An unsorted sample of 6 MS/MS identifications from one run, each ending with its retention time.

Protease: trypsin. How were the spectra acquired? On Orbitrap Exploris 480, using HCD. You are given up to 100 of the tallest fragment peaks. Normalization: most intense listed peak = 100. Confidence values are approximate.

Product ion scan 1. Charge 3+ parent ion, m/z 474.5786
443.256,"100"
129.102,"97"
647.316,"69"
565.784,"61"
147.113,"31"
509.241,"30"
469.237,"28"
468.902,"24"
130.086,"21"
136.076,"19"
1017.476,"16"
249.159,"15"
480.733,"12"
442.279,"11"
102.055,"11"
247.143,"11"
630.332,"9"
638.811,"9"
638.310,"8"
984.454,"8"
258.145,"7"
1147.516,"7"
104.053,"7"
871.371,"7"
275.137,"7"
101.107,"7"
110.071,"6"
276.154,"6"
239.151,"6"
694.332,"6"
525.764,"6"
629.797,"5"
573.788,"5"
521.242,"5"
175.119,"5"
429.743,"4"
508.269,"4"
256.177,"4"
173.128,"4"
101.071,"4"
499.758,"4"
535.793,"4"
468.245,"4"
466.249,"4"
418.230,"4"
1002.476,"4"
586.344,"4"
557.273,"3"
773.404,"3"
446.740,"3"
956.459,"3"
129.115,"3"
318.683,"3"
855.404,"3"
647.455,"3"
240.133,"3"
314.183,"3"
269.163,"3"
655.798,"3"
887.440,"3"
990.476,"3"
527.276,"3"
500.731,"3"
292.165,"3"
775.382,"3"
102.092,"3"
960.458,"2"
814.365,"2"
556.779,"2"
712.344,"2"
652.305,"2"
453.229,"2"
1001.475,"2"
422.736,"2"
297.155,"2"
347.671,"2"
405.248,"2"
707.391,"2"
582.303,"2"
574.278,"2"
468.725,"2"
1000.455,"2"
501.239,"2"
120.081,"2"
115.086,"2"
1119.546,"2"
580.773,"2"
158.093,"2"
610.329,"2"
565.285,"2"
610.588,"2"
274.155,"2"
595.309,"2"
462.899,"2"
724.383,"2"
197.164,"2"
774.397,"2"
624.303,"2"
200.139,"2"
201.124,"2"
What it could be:
  KYLGPARDNMEK (0.99)
Labelled peaks:
m/z 147.113: y1
m/z 276.154: y2
m/z 521.242: y4
m/z 960.458: y8
m/z 480.733: y8++
m/z 1017.476: y9
m/z 509.241: y9++
m/z 565.784: y10++
m/z 647.316: y11++
m/z 292.165: b2
m/z 405.248: b3
m/z 508.269: b9++
m/z 573.788: b10++
m/z 638.310: b11++
m/z 129.102: y1-H2O
m/z 130.086: y1-NH3
m/z 258.145: y2-H2O
m/z 1000.455: y9-NH3
m/z 500.731: y9-NH3++
m/z 556.779: y10-H2O++
m/z 557.273: y10-NH3++
m/z 274.155: b2-H2O
m/z 275.137: b2-NH3
m/z 499.758: b9-NH3++
m/z 629.797: b11-NH3++
m/z 101.107: a1
m/z 468.902: p-NH3+++
m/z 102.055: imm. E
m/z 104.053: imm. M
m/z 129.115: imm. R
m/z 136.076: imm. Y
m/z 469.237: p-NH3+++ M+1
m/z 638.811: b11++ M+1
Retention time: 36.0 min

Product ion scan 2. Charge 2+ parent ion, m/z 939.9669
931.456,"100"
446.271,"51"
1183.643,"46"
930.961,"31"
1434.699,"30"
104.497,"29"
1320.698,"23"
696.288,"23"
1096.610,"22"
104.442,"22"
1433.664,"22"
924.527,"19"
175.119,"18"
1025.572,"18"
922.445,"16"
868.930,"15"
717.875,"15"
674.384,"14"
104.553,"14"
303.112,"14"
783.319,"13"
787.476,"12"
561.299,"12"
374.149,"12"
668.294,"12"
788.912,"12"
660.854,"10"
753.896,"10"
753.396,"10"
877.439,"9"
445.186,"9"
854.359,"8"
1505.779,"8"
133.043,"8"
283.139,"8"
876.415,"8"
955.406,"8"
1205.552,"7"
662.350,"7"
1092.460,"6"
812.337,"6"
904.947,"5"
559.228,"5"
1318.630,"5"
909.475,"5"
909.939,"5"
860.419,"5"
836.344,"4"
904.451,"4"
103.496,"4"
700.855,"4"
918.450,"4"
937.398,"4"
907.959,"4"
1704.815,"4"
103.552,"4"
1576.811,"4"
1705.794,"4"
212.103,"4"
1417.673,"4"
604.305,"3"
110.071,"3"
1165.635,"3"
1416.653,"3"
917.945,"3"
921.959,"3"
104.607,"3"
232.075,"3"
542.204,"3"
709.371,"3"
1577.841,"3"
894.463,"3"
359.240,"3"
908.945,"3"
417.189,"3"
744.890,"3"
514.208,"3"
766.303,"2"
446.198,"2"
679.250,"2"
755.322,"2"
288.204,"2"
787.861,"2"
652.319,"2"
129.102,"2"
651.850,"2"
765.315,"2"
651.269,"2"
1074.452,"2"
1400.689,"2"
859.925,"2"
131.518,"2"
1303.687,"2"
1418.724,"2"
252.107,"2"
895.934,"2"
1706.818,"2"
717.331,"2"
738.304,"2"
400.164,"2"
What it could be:
  AAC[+57.0215]AANHSATHLLDSALR (0.99)
Labelled peaks:
m/z 175.119: y1
m/z 288.204: y2
m/z 359.240: y3
m/z 446.271: y4
m/z 561.299: y5
m/z 674.384: y6
m/z 924.527: y8
m/z 1025.572: y9
m/z 1096.610: y10
m/z 1183.643: y11
m/z 1320.698: y12
m/z 660.854: y12++
m/z 717.875: y13++
m/z 1505.779: y14
m/z 753.396: y14++
m/z 1576.811: y15
m/z 788.912: y15++
m/z 868.930: y16++
m/z 904.451: y17++
m/z 303.112: b3
m/z 374.149: b4
m/z 445.186: b5
m/z 559.228: b6
m/z 696.288: b7
m/z 783.319: b8
m/z 854.359: b9
m/z 955.406: b10
m/z 1092.460: b11
m/z 1205.552: b12
m/z 1318.630: b13
m/z 1433.664: b14
m/z 717.331: b14++
m/z 1704.815: b17
m/z 1165.635: y11-H2O
m/z 651.850: y12-H2O++
m/z 859.925: y16-H2O++
m/z 860.419: y16-NH3++
m/z 895.934: y17-NH3++
m/z 542.204: b6-NH3
m/z 765.315: b8-H2O
m/z 836.344: b9-H2O
m/z 937.398: b10-H2O
m/z 1074.452: b11-H2O
m/z 787.861: b16-NH3++
m/z 417.189: a5
m/z 668.294: a7
m/z 755.322: a8
m/z 930.961: p-H2O++
m/z 931.456: p-NH3++
m/z 232.075: internal AC[+57.0215]
m/z 252.107: internal NH
m/z 110.071: imm. H
m/z 133.043: imm. C(cam)
m/z 753.896: y14++ M+1
m/z 904.947: y17++ M+1
Retention time: 51.3 min

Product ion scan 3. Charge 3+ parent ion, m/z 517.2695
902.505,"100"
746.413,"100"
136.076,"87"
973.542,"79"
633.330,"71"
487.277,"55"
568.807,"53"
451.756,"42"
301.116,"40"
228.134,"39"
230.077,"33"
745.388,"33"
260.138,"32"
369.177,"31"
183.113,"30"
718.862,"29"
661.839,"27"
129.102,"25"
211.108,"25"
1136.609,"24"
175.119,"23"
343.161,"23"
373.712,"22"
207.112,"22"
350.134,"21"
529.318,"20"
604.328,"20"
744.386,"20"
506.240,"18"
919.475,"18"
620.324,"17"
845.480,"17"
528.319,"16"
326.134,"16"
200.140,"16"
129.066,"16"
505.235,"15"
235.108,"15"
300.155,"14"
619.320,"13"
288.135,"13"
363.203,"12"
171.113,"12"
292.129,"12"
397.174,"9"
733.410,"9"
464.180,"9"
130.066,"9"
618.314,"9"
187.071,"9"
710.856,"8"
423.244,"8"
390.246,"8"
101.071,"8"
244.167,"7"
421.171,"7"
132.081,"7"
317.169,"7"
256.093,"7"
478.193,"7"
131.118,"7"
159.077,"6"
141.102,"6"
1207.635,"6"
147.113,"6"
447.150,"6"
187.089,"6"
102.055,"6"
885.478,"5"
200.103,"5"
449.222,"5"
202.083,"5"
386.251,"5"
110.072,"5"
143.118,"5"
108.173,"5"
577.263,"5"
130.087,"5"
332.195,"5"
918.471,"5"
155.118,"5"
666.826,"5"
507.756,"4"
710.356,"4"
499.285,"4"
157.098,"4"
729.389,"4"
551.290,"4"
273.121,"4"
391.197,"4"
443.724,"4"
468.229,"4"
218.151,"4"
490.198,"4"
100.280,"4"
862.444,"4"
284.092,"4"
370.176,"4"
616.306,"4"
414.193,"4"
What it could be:
  LNDAYAGVIDQSKR (0.99)
Labelled peaks:
m/z 175.119: y1
m/z 390.246: y3
m/z 633.330: y5
m/z 317.169: y5++
m/z 746.413: y6
m/z 373.712: y6++
m/z 845.480: y7
m/z 423.244: y7++
m/z 902.505: y8
m/z 451.756: y8++
m/z 973.542: y9
m/z 487.277: y9++
m/z 1136.609: y10
m/z 568.807: y10++
m/z 1207.635: y11
m/z 604.328: y11++
m/z 661.839: y12++
m/z 718.862: y13++
m/z 228.134: b2
m/z 343.161: b3
m/z 414.193: b4
m/z 577.263: b5
m/z 616.306: y5-NH3
m/z 729.389: y6-NH3
m/z 885.478: y8-NH3
m/z 211.108: b2-NH3
m/z 326.134: b3-NH3
m/z 397.174: b4-NH3
m/z 200.140: a2
m/z 129.066: internal AG
m/z 129.102: internal GV-CO
m/z 157.098: internal GV
m/z 159.077: internal DA-CO
m/z 187.071: internal DA
m/z 202.083: internal ND-CO
m/z 207.112: internal AY-CO
m/z 230.077: internal ND
m/z 235.108: internal AY
m/z 292.129: internal YAG
m/z 301.116: internal NDA
m/z 350.134: internal DAY
m/z 391.197: internal YAGV
m/z 421.171: internal DAYA
m/z 464.180: internal NDAY
m/z 101.071: imm. Q
m/z 136.076: imm. Y
Retention time: 49.6 min

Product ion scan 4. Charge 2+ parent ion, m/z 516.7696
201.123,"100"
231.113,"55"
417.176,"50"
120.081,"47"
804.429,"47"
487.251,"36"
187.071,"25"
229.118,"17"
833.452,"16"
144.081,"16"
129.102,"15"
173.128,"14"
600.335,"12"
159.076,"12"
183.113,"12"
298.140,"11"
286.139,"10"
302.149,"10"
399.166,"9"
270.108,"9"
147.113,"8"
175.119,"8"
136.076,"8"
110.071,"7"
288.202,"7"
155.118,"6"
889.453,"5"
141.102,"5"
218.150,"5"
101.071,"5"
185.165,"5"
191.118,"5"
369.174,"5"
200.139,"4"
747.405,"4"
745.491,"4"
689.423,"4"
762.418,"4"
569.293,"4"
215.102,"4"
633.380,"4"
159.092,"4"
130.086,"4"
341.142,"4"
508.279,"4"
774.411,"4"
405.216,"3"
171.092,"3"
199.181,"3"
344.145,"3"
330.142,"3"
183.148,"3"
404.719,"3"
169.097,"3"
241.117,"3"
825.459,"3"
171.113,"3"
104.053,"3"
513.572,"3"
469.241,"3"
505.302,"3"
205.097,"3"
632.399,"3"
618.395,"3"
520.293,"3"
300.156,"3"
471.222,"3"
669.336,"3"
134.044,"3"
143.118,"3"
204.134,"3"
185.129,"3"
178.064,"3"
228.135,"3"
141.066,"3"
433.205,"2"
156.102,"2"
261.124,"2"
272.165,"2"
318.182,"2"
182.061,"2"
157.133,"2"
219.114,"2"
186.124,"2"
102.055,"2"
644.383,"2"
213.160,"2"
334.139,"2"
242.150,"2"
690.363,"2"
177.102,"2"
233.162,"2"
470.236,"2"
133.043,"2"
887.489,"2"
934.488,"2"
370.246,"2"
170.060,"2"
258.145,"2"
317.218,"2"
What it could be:
  DIGFLPGDAK (0.99)
Labelled peaks:
m/z 147.113: y1
m/z 218.150: y2
m/z 487.251: y5
m/z 600.335: y6
m/z 747.405: y7
m/z 804.429: y8
m/z 229.118: b2
m/z 286.139: b3
m/z 433.205: b4
m/z 129.102: y1-H2O
m/z 130.086: y1-NH3
m/z 200.139: y2-H2O
m/z 469.241: y5-H2O
m/z 201.123: a2
m/z 258.145: a3
m/z 405.216: a4
m/z 270.108: internal PGD
m/z 318.182: internal IGF
m/z 341.142: internal PGDA
m/z 120.081: imm. F
Retention time: 75.6 min

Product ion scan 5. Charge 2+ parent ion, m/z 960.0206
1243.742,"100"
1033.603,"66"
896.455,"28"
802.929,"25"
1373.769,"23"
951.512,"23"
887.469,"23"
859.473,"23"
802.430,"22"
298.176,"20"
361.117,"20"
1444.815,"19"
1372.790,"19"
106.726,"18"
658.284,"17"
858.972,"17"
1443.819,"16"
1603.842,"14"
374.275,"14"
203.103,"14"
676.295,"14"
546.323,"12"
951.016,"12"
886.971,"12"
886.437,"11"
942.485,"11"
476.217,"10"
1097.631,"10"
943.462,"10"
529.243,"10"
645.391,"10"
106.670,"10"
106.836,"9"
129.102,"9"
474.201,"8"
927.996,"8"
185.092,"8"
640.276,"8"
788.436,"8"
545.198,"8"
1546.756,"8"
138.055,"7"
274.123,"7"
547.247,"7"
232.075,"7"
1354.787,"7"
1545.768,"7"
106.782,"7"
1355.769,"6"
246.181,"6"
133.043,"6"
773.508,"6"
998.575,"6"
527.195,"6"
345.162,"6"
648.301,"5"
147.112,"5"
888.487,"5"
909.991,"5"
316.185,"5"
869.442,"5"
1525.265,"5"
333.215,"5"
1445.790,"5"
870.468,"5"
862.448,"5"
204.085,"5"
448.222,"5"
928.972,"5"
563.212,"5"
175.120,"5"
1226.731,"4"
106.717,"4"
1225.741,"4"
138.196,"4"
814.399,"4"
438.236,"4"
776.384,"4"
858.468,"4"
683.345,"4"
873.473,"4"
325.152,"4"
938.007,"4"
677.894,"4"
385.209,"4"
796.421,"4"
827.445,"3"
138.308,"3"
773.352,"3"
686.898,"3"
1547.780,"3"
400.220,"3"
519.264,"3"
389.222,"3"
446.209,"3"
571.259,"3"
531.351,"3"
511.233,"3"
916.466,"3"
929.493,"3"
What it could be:
  TTIC[+57.0215]AEPIPYKVGDKVK (0.99)
Labelled peaks:
m/z 147.112: y1
m/z 246.181: y2
m/z 374.275: y3
m/z 546.323: y5
m/z 645.391: y6
m/z 1033.603: y9
m/z 1243.742: y11
m/z 1372.790: y12
m/z 686.898: y12++
m/z 1443.819: y13
m/z 1603.842: y14
m/z 802.430: y14++
m/z 858.972: y15++
m/z 203.103: b2
m/z 316.185: b3
m/z 476.217: b4
m/z 547.247: b5
m/z 676.295: b6
m/z 773.352: b7
m/z 886.437: b8
m/z 1545.768: b14
m/z 886.971: b16++
m/z 129.102: y1-H2O
m/z 1225.741: y11-H2O
m/z 1226.731: y11-NH3
m/z 1354.787: y12-H2O
m/z 1355.769: y12-NH3
m/z 677.894: y12-H2O++
m/z 185.092: b2-H2O
m/z 298.176: b3-H2O
m/z 529.243: b5-H2O
m/z 658.284: b6-H2O
m/z 448.222: a4
m/z 648.301: a6
m/z 951.016: p-H2O++
m/z 951.512: p-NH3++
m/z 232.075: internal C[+57.0215]A
m/z 274.123: internal IC[+57.0215]
m/z 345.162: internal IC[+57.0215]A
m/z 361.117: internal C[+57.0215]AE
m/z 400.220: internal KVGD
m/z 446.209: internal TIC[+57.0215]A
m/z 474.201: internal IC[+57.0215]AE
m/z 133.043: imm. C(cam)
m/z 802.929: y14++ M+1
m/z 859.473: y15++ M+1
m/z 887.469: b16++ M+1
m/z 1444.815: y13 M+1
Retention time: 53.7 min

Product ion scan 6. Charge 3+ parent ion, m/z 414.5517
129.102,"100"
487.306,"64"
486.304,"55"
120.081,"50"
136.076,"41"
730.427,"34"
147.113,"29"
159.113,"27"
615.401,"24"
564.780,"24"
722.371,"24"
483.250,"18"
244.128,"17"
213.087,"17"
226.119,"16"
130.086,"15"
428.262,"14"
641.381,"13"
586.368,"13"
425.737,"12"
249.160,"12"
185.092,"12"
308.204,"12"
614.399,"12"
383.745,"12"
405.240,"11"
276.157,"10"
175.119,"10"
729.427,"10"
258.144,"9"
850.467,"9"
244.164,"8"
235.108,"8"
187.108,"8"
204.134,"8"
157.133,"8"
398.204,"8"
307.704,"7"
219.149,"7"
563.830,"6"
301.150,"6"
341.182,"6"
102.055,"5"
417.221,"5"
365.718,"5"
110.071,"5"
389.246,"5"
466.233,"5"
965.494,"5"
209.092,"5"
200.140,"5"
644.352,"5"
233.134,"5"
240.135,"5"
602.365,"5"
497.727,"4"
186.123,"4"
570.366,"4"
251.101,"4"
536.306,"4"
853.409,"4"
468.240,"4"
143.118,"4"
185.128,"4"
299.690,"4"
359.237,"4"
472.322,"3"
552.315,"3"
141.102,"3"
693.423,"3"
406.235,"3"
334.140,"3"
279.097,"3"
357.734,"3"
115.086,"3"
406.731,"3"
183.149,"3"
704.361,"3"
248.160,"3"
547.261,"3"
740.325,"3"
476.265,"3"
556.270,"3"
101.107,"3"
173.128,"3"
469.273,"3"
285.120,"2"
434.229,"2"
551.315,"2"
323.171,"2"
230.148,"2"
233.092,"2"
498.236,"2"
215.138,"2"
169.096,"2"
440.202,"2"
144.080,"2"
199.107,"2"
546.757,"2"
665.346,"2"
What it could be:
  LYDKGEFIEK (0.99)
Labelled peaks:
m/z 147.113: y1
m/z 276.157: y2
m/z 536.306: y4
m/z 665.346: y5
m/z 722.371: y6
m/z 850.467: y7
m/z 425.737: y7++
m/z 965.494: y8
m/z 483.250: y8++
m/z 564.780: y9++
m/z 853.409: b7
m/z 129.102: y1-H2O
m/z 130.086: y1-NH3
m/z 258.144: y2-H2O
m/z 704.361: y6-H2O
m/z 417.221: y7-NH3++
m/z 556.270: y9-NH3++
m/z 249.160: a2
m/z 301.150: internal DKG
m/z 334.140: internal GEF
m/z 101.107: imm. K
m/z 102.055: imm. E
m/z 120.081: imm. F
m/z 136.076: imm. Y
Retention time: 46.1 min